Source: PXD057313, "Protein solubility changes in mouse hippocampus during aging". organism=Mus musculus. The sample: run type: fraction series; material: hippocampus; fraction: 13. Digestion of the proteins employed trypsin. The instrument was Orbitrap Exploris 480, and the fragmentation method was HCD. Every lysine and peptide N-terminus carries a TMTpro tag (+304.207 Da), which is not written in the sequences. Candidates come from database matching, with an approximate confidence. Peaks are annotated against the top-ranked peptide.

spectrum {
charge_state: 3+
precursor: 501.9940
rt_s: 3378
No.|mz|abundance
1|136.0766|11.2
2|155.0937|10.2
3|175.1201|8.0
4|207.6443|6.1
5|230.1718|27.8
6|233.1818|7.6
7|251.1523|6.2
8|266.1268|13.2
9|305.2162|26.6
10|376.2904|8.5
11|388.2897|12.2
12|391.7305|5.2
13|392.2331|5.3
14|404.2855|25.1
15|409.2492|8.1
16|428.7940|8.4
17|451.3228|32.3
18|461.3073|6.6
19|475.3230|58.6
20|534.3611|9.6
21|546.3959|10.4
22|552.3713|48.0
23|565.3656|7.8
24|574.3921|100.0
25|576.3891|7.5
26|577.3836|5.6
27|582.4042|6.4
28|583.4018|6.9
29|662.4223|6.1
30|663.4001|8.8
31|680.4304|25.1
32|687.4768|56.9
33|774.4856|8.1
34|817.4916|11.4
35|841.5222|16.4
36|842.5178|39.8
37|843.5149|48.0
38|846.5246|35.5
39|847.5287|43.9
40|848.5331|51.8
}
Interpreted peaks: {"451.3228": "y1", "552.3713": "y2", "680.4304": "y3", "817.4916": "y4", "409.2492": "y4++", "404.2855": "b1", "475.3230": "b2", "574.3921": "b3", "687.4768": "b4", "534.3611": "y2-H2O", "662.4223": "y3-H2O", "663.4001": "y3-NH3", "376.2904": "a1", "546.3959": "a3", "251.1523": "int. IH", "266.1268": "int. HQ", "305.2162": "intact tag"}
First choice: VAVIHQTK 0.99
Formula: C56[13C]14H120N14[15N]4O17; Bond coverage: 7 of 7; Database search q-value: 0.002; Source protein: Elongation factor-like GTPase 1 (Efl1, Q8C0D5); Residues: 715-722; Species: Mus musculus